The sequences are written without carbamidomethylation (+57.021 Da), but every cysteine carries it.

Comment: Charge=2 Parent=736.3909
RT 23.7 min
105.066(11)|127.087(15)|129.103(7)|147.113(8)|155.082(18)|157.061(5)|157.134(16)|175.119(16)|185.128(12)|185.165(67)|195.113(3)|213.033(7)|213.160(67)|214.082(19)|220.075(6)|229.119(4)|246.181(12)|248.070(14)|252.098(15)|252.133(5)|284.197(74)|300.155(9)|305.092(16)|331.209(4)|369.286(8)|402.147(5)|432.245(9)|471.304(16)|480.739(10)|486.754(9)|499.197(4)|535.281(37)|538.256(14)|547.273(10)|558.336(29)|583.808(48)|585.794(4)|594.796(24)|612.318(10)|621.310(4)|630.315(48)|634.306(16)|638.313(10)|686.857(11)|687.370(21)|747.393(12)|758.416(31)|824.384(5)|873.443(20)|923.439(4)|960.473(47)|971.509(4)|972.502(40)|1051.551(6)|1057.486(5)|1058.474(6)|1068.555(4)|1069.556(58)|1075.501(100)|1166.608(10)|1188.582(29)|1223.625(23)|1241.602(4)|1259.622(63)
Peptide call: VIAIDSDAESPAKR (near certain)
Modifications: none
Theoretical neutral mass: 1470.7678 Da
Explained intensity: 59%
Neutral mass: 1470.767 Da
Residues the ladder does not order: A8-E9, P11-K13
Annotated peaks: y10+ at 1075.501, b3+ at 284.197, b2+ at 213.160, a2+ at 185.165, y12+ at 1259.622, y12++ at 630.315, y9+ at 960.473, y7+ at 758.416, y11+ at 1188.582, y5+ at 558.336, y11++ at 594.796, y8+ at 873.443, int. IA-CO at 157.134, y1+ at 175.119, y4+ at 471.304, y10++ at 538.256, int. IA at 185.128, y13++ at 686.857, y9++ at 480.739, int. AID at 300.155, y10-NH3+ at 1058.474, y10-H2O+ at 1057.486, y12-H2O++ at 621.310, y12-H2O+ at 1241.602, y11-H2O++ at 585.794, int. ID at 229.119
Likely also present: SCGPPPQLSNGEVK, 2+, precursor 735.36. Ions: y1+ at 147.113, y2+ at 246.181, b2+ at 248.070, b3+ at 305.092, b4+ at 402.147, y4+ at 432.245, b5+ at 499.197, y9+ at 971.509

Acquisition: Recorded for this sample: run type: standard. Fragmentation was carried out by HCD. Sample: chemically synthesised peptides.